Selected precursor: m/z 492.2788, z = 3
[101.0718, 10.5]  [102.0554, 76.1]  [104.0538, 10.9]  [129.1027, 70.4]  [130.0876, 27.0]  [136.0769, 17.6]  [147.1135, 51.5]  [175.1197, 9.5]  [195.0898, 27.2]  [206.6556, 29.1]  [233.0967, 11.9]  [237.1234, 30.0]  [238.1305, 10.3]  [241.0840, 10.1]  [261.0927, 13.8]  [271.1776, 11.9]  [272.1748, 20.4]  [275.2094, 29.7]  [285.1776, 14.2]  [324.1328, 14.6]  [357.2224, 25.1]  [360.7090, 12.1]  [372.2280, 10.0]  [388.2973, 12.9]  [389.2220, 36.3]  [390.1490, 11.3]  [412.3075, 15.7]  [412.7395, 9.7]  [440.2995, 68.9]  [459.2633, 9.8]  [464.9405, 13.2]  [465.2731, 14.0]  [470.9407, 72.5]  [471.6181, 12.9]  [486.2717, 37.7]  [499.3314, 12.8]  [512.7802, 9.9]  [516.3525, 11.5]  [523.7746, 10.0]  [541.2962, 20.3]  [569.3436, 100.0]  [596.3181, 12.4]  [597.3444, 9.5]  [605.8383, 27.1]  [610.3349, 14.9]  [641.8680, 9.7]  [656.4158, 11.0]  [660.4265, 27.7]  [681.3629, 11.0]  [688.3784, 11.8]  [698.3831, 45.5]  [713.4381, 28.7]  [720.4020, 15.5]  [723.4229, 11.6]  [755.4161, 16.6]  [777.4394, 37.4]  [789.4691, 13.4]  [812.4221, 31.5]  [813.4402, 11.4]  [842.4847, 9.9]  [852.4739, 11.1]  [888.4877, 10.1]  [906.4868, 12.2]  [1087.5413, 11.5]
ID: IRAVEEGGM[Oxidation]QIKK 90%
Mods: oxidation on M9; Elemental formula: C62H111N19O20S; Precursor mass error: +11.7 ppm; Explained intensity: 65%; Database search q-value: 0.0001; From protein: Uncharacterized protein (SAMN02745219_02948, A0A1M6KQQ0); Residues: 54-66; Residues whose order the peaks leave open: R2-V4
Annotated peaks: 101.0718 (Q immonium) | 102.0554 (E immonium) | 104.0538 (M immonium) | 129.1027 (y1-H2O) | 130.0876 (y1-NH3) | 147.1135 (y1) | 275.2094 (y2) | 285.1776 (b5++) | 357.2224 (y7-CH4SO++) | 360.7090 (y6++) | 388.2973 (y3) | 389.2220 (y7++) | 390.1490 (int(GGM[Oxidation]Q)) | 412.3075 (a4) | 440.2995 (b4) | 470.9407 (prec-CH4SO+++) | 486.2717 (prec-H2O+++) | 499.3314 (y4-NH3) | 516.3525 (y4) | 569.3436 (b5) | 656.4158 (y6-CH4SO) | 681.3629 (y12++) | 698.3831 (b6) | 713.4381 (y7-CH4SO) | 720.4020 (y6) | 755.4161 (b7) | 777.4394 (y7) | 812.4221 (b8) | 906.4868 (y8) | 1087.5413 (b10)

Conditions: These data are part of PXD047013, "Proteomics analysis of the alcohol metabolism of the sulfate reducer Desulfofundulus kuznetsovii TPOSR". Species of origin: Desulfofundulus sp. TPOSR. Experimental condition: strain: TPOSR (DSM 110707); genome: GCF_011393055.1; material: cells; treatment: lactate (20 mM) as electron donor; time: mid-exponential phase. The protein sample was treated with trypsin for digestion. Run on Orbitrap Exploris 480, fragmented with HCD.